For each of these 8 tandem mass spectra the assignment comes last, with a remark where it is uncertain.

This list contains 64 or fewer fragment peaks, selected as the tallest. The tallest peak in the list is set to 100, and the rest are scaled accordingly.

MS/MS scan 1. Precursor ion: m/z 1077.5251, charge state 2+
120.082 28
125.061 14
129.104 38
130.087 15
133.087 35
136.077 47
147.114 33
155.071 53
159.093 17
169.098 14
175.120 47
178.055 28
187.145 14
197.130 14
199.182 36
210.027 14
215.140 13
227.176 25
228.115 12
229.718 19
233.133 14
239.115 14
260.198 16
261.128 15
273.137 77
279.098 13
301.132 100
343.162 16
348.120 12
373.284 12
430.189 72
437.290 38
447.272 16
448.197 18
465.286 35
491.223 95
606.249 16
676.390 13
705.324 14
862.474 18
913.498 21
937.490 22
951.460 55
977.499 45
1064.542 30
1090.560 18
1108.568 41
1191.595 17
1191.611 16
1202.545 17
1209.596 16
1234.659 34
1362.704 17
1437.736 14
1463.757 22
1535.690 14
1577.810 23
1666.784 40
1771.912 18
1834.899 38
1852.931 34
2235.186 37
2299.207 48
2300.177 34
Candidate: no peptide assigned
Observed mass: 2153.036 Da

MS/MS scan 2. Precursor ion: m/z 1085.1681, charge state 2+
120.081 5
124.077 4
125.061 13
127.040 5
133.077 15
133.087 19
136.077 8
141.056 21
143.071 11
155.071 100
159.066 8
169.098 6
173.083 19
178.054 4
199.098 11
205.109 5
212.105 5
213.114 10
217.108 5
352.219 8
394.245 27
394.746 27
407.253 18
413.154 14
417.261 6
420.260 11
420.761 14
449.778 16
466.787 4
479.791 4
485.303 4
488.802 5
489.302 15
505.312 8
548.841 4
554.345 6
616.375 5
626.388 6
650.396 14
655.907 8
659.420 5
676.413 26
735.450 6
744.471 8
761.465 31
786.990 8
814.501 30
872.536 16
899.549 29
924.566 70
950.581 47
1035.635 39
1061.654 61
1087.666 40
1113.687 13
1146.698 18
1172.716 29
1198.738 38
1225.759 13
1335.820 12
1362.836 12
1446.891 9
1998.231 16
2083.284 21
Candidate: LVVPYGLKTLLEGISRAVLK (prob. 0.55); or something unlisted (prob. 0.45)
Observed mass: 2168.322 Da
Assigned peaks: 136.077 = immonium Y | 650.396 = y12++ | 872.536 = y16-NH3++ | 1198.738 = y11

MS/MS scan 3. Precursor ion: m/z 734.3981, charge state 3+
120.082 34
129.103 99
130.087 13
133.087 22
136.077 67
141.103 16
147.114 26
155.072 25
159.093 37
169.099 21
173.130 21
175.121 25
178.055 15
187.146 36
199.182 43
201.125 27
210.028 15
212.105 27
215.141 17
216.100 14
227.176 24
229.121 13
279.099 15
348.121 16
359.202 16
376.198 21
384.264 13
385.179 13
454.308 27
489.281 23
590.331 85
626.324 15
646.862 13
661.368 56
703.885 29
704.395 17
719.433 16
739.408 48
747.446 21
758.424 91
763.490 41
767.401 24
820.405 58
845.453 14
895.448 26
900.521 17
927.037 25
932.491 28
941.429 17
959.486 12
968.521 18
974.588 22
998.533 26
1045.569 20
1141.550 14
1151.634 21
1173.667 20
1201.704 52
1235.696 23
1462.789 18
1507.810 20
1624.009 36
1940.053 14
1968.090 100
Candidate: no peptide assigned
Observed mass: 2200.172 Da

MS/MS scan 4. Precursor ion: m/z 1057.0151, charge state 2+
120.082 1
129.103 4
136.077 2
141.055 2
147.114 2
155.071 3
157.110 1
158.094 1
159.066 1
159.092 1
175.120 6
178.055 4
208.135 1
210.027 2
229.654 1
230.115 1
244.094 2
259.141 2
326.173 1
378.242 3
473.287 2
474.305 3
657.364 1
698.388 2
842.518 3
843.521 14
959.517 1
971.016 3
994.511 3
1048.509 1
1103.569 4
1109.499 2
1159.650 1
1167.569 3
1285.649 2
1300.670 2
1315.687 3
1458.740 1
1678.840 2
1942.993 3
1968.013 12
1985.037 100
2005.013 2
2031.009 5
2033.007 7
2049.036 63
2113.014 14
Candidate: RSTM[Oxidation]VGTPYWM[Oxidation]APEVVTR (prob. 0.60); or something unlisted (prob. 0.40)
Observed mass: 2112.016 Da
Assigned peaks: 136.077 = immonium Y | 157.110 = y1-H2O | 158.094 = y1-NH3 | 159.092 = immonium W | 175.120 = y1 | 259.141 = y2-NH3 | 474.305 = y4 | 1048.509 = precursor-NH3++ | 1300.670 = y11-CH4SO | 1458.740 = y13-CH4SO | 2113.014 = precursor

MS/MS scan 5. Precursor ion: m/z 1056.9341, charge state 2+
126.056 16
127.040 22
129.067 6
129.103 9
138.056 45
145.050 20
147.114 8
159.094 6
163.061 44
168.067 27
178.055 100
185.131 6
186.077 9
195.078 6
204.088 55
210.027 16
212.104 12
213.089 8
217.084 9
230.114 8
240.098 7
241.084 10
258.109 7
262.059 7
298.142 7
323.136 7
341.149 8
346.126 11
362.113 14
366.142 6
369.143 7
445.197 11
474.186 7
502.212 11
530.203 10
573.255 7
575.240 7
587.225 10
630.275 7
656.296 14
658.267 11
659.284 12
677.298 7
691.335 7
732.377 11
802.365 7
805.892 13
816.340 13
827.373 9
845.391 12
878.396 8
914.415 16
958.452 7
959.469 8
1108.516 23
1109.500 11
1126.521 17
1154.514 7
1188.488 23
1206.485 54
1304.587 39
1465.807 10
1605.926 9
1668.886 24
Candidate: SSTNPADSRTEASEDDMGDK (prob. 0.40); or something unlisted (prob. 0.60)
Observed mass: 2111.854 Da
Assigned peaks: 129.103 = y1-H2O | 147.114 = y1 | 258.109 = b3-H2O | 1304.587 = b13

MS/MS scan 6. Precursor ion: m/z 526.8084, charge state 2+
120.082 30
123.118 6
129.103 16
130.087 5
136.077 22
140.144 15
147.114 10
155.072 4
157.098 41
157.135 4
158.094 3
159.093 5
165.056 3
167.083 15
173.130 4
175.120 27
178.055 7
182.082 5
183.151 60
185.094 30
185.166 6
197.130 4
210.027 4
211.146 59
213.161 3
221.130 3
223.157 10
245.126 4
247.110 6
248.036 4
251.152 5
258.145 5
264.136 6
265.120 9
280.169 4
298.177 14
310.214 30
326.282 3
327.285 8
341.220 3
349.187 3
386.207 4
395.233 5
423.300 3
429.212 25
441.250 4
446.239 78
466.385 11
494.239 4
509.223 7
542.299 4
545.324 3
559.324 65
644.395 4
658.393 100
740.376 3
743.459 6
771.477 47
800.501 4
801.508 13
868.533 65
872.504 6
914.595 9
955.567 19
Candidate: unassigned
Observed mass: 1051.602 Da

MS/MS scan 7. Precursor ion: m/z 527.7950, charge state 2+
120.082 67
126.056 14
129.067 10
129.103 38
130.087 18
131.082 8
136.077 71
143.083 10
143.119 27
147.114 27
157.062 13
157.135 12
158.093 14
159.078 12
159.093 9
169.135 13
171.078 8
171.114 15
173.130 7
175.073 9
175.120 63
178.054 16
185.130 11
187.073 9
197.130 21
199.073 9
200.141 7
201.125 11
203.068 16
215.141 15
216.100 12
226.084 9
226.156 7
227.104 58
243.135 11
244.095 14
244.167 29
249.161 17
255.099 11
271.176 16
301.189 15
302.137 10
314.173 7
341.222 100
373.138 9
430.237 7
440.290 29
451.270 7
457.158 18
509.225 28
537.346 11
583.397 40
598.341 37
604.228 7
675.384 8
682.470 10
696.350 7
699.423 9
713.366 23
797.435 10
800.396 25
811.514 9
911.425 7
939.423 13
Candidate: SDVALEVPPK (prob. 0.75); or something unlisted (prob. 0.25)
Observed mass: 1053.575 Da
Assigned peaks: 129.103 = y1-H2O | 130.087 = y1-NH3 | 147.114 = y1 | 175.073 = a2 | 203.068 = b2 | 226.156 = y2-H2O | 244.167 = y2 | 302.137 = b3 | 314.173 = ALE internal | 341.222 = y3 | 440.290 = y4

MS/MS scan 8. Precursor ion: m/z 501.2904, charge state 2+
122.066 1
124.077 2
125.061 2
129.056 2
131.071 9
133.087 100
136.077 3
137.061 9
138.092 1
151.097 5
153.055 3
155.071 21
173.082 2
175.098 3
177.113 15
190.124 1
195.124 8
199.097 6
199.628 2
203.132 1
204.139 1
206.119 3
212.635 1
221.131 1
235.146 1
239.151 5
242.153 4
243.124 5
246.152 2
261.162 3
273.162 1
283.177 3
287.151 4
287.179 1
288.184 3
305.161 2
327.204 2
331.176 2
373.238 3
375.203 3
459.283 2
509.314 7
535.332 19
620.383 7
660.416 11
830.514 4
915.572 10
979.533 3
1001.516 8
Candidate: none found
Observed mass: 1000.566 Da

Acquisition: The sample originates from Homo sapiens. Proximity-labelling proteomics to find proteins interacting with the Kv1.3 potassium channel in Jurkat T cells. TurboID was fused to the N or C terminus of Kv1.3, or to a C-terminal fusion lacking the PDZ-binding motif, and stably expressed. Biotinylated proteins (streptavidin pull-down) and whole-cell proteomes were compared with untransduced control cells (n=3 per group). Enzyme: trypsin. The instrument in this experiment was Q Exactive. Fragment m/z values are singly charged equivalents where a charge could be assigned, and as recorded otherwise.